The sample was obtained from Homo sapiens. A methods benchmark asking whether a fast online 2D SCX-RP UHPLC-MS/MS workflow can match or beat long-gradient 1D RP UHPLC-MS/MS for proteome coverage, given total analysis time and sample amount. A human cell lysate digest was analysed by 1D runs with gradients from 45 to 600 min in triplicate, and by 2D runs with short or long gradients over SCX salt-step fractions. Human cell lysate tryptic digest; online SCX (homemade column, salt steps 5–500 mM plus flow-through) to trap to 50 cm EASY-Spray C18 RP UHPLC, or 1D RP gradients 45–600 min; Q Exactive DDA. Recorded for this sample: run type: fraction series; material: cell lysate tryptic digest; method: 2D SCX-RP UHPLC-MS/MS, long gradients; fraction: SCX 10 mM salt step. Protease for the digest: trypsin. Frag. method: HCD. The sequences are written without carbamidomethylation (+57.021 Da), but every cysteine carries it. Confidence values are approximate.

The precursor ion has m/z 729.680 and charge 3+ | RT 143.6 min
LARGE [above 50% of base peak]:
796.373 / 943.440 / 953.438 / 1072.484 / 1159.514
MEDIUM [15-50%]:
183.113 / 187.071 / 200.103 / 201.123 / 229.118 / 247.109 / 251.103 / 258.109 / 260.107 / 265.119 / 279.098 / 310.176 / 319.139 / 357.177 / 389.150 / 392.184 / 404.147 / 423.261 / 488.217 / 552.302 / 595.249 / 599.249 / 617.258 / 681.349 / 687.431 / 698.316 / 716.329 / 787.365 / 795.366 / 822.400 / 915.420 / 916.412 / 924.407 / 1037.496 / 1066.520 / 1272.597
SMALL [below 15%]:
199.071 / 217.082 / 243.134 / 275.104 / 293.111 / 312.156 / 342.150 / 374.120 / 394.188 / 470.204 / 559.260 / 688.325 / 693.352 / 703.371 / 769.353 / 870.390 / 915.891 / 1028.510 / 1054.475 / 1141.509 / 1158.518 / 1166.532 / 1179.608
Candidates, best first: {"EVMQEVAQLSQ(+0.98)FDEELYK": "99%"}
Chemical formula: C96H147N21O35S
Explained intensity: 61%
Backbone bonds with an ion: 14 of 17
Protein's organism: Homo sapiens
Observed mass: 2186.018 Da
Marked peaks:
SQ(+0.98)-H2O internal	199.071
AQ internal	200.103
a2	201.123
SQ(+0.98) internal	217.082
b2	229.118
EL internal	243.134
QE internal	258.109
MQ internal	260.107
y2	310.176
b3-H2O	342.150
QEV internal	357.177
DEE internal	374.120
MQE internal	389.150
y3	423.261
b4-H2O	470.204
b4	488.217
y4	552.302
b5-H2O	599.249
b5	617.258
y5	681.349
b6-H2O	698.316
b6	716.329
b7-H2O	769.353
b7	787.365
y6	796.373
b8	915.420
y7	943.440
b9	1028.510
y8-H2O	1054.475
y8	1072.484
y9-H2O	1141.509
y9	1159.514
y10	1272.597
Likely also present: EYELESLFEHY, charge 2, m/z 729.83; its peaks: b2 293.111, y2 319.139, y4 595.249, y6 795.366, y7 924.407, y8 1037.496, y9 1166.532